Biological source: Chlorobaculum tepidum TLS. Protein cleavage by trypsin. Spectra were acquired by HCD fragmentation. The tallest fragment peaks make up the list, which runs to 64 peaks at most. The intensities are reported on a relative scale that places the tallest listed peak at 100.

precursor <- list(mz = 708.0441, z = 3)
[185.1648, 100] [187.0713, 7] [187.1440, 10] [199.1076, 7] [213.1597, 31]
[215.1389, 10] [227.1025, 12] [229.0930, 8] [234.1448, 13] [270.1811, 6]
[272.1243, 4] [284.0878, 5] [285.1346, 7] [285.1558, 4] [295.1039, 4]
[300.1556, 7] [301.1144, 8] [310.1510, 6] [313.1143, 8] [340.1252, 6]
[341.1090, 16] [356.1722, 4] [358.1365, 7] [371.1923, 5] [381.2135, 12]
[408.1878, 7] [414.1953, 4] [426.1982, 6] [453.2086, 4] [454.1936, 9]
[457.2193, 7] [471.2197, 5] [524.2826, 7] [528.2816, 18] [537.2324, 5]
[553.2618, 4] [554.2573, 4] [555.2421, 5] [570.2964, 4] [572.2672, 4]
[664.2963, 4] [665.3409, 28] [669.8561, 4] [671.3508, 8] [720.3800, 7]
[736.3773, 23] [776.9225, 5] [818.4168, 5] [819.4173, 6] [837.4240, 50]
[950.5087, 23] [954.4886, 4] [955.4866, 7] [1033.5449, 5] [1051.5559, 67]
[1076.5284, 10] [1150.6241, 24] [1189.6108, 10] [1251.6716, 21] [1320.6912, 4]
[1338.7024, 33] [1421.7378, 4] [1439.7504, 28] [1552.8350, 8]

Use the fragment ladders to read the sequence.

The precursor at m/z 708.0441, charge 3+, has a neutral mass of 2121.110 Da.

Reading the y ions from the C-terminus, with water plus a proton (19.018) as the start:
y2 234.1448: +215.1270 = a mass that would fit K + S
y3 381.2135: +147.0687 = F
y4 528.2816: +147.0681 = F
y5 665.3409: +137.0593 = H
y6 736.3773: +71.0364 = A
y7 837.4240: +101.0467 = T
y8 950.5087: +113.0847 = L/I
y9 1051.5559: +101.0472 = T
y10 1150.6241: +99.0682 = V
y11 1251.6716: +101.0475 = T
y12 1338.7024: +87.0308 = S
y13 1439.7504: +101.0480 = T
y14 1552.8350: +113.0846 = L/I
From the last y ion to the whole peptide (MH+): 569.28 = a gap, not read here

From a start of one proton (1.007), the b ions read from the N-terminal end:
b2 213.1597: +212.1524 = a mass that would fit L/I + V
b3 270.1811: +57.0214 = G

Joining the ladders at b 270.1811 and y 1552.8350: 300.11 = a mass that would fit H + Y, or N + W

Partial sequence: [212.1524]G[300.11]LTSTVTLTAHFF[215.1270]. Mass does not tell L from I, so L stands for either.

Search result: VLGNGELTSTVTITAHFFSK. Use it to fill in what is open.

VL accounts for the 212.1524 gap (calc. 212.152).
NGE accounts for the 300.11 gap (calc. 300.107).
SK accounts for the 215.1270 gap (calc. 215.127).
Total: 2121.111 Da calculated, 2121.110 Da from the precursor.

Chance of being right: 0.99
Annotation:
185.1648  a2
1051.5559  y9
837.4240  y7
1338.7024  y12
213.1597  b2
665.3409  y5
1439.7504  y13
1150.6241  y10
950.5087  y8
736.3773  y6
1251.6716  y11
528.2816  y4
234.1448  y2
381.2135  y3
215.1389  internal-LT
187.1440  internal-LT-CO
301.1144  internal-NGE
1552.8350  y14
229.0930  internal-GNG
187.0713  internal-GE
300.1556  internal-GEL
955.4866  y18²⁺
720.3800  y13²⁺
285.1346  internal-HF
358.1365  internal-GNGE
457.2193  internal-TAHF
310.1510  internal-TAH
270.1811  b3
819.4173  y7-H2O
776.9225  y14²⁺
1033.5449  y9-H2O
1320.6912  y12-H2O
553.2618  b6-NH3
285.1558  internal-LGN
414.1953  internal-NGEL
356.1722  internal-AHF
954.4886  b10-H2O
669.8561  y12²⁺
1421.7378  y13-H2O